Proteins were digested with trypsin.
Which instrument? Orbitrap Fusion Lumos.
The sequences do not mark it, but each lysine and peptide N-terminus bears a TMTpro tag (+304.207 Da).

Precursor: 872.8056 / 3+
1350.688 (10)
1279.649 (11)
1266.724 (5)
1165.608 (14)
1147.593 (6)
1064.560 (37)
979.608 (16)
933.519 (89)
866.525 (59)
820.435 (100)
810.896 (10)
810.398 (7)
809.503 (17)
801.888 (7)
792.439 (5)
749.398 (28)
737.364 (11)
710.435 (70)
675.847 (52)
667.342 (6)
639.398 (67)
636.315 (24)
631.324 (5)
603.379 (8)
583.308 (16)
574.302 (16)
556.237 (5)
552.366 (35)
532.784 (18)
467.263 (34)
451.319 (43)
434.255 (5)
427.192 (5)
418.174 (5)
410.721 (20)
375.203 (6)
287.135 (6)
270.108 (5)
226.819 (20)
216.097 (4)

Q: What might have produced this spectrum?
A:
1. ESDLALMTNAGTEIGVASTK (99%)

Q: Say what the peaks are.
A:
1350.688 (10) [b(10)]
1279.649 (11) [b(9)]
1266.724 (5) [y(10)]
1165.608 (14) [b(8)]
1147.593 (6) [b(8)-H2O]
1064.560 (37) [b(7)]
979.608 (16) [y(7)]
933.519 (89) [b(6)]
866.525 (59) [y(6)]
820.435 (100) [b(5)]
810.896 (10) [none]
810.398 (7) [none]
809.503 (17) [y(5)]
801.888 (7) [none]
792.439 (5) [a(5)]
749.398 (28) [b(4)]
737.364 (11) [none]
710.435 (70) [y(4)]
675.847 (52) [none]
667.342 (6) [none]
639.398 (67) [y(3)]
636.315 (24) [b(3)]
631.324 (5) [none]
603.379 (8) [none]
583.308 (16) [none]
574.302 (16) [none]
556.237 (5) [none]
552.366 (35) [y(2)]
532.784 (18) [none]
467.263 (34) [none]
451.319 (43) [y(1)]
434.255 (5) [b(1)]
427.192 (5) [none]
418.174 (5) [int MTNA]
410.721 (20) [none]
375.203 (6) [none]
287.135 (6) [int TNA]
270.108 (5) [none]
226.819 (20) [none]
216.097 (4) [int TN]

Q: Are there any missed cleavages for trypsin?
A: There are none.

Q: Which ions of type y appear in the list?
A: y1, y2, y3, y4, y5, y6, y7 and y10.

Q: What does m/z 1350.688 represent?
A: m/z 1350.688 is assigned as b(10), that is, the first 10 residues (ESDLALMTNA), charge 1+.

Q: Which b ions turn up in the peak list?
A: b1, b3, b4, b5, b6, b7, b8, b9 and b10.